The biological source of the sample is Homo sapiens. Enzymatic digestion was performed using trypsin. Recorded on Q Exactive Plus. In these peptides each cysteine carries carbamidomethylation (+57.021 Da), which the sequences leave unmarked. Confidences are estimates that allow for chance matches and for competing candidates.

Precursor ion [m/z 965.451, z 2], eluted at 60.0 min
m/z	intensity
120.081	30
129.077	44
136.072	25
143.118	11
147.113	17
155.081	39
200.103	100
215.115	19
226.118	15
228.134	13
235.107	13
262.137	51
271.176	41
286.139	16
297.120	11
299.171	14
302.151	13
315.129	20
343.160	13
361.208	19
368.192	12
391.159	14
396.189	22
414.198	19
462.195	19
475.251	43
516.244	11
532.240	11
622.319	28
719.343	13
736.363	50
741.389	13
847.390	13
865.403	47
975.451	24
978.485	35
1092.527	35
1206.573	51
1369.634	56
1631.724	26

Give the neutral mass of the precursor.
Neutral mass = 2 × (m/z − 1.00728) = 1928.887 Da.

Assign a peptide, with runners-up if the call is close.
{"AGAVDFYNNLENFNVDK": "secure, 99%"}

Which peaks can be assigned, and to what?
120.081 = immonium F, 147.113 = y(1), 200.103 = b(3), 228.134 = NL internal, 262.137 = y(2), 271.176 = a(4), 286.139 = AVD internal, 299.171 = b(4), 343.160 = GAVD internal, 361.208 = y(3), 391.159 = ENF internal, 396.189 = b(5)-H2O, 414.198 = b(5), 475.251 = y(4), 622.319 = y(5), 736.363 = y(6), 847.390 = y(7)-H2O, 865.403 = y(7), 978.485 = y(8), 1092.527 = y(9), 1206.573 = y(10), 1369.634 = y(11), 1631.724 = y(13)

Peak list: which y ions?
y1, y2, y3, y4, y5, y6, y7, y8, y9, y10, y11 and y13.

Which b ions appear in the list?
b3, b4 and b5.

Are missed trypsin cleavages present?
No, none.

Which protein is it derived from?
Glycogen [starch] synthase, muscle (GYS1, P13807), residues 215 to 231.